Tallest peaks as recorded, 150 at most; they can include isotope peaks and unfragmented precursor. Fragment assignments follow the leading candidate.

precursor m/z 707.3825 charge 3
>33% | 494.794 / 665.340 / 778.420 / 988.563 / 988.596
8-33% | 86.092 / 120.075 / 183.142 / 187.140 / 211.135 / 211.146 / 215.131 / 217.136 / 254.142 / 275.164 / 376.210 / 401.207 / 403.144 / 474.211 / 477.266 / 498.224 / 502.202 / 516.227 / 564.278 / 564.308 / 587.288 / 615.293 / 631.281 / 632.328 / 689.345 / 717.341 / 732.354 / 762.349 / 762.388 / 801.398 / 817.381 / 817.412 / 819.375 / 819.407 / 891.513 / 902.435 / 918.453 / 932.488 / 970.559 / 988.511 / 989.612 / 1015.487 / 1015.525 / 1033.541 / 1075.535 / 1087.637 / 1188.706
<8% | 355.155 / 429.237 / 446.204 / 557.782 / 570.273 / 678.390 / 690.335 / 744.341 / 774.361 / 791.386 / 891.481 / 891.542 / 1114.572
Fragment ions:
477.266,y5
564.308,y6
665.340,y7
778.420,y8
891.513,y9
988.563,y10
494.794,y10(2+)
1087.637,y11
1188.706,y12
401.207,b4
516.227,b5
615.293,b6
819.375,b8
932.488,b9
970.559,y10-H2O
498.224,b5-H2O
744.341,b7-H2O
1015.525,b10-H2O
1114.572,b11-H2O
187.140,a2
403.144,int(TGED)
Rank 1: LTGEDVFGITVPLITSTTGAK
Confidence in the match: 0.99
Also possible: n/a
Chemical formula: C95H158N22O32
Explained intensity: 45%
Backbone bonds with an ion: 12 of 20
Protein match: Tyrosine--tRNA ligase, mitochondrial (YARS2, Q9Y2Z4)
Protein's organism: Homo sapiens
Neutral mass: 2119.126 Da

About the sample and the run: Organism(s): Homo sapiens. One-shot shotgun proteome profiling of a human induced pluripotent stem cell line without prefractionation, using a long monolithic silica C18 capillary column and a long gradient. Measurements were made in triplicate to build a customised protein database. Conditions of this sample: strain: 201B7 induced pluripotent stem cell line (passage 32); material: cell lysate tryptic digest. Peptides were generated by digestion with trypsin. Data acquired on TripleTOF 5600.